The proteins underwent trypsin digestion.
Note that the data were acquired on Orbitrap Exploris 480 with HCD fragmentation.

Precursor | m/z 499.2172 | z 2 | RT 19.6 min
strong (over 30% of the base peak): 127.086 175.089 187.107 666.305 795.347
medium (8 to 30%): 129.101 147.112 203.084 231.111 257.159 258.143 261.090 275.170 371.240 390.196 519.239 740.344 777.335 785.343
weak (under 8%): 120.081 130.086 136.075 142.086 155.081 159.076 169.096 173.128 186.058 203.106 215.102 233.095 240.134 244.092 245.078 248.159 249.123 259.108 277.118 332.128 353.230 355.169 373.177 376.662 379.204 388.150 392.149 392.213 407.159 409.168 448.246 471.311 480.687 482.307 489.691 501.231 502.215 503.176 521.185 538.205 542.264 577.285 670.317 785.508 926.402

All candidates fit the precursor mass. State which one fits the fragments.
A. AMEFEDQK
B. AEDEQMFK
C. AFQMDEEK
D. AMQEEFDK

Option A. Matched b and y ions: 8 for A, 2 for B, 2 for C and 4 for D.

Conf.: 99%
Fragment matches: a2 (175.089), y6 (795.347), y5 (666.305), b2 (203.084), y2 (275.170), y1-H2O (129.101), y6-H2O (777.335), y2-NH3 (258.143), y3 (390.196), y4 (519.239), y1 (147.112), y2-H2O (257.159), ME internal (261.090), b3 (332.128), ME-CO internal (233.095), Imm-F (120.081), DQ internal (244.092), EF-H2O internal (259.108), y4-H2O (501.231), EF-CO internal (249.123), EF internal (277.118), y1-NH3 (130.086), y4-NH3 (502.215), ED internal (245.078), EFED internal (521.185)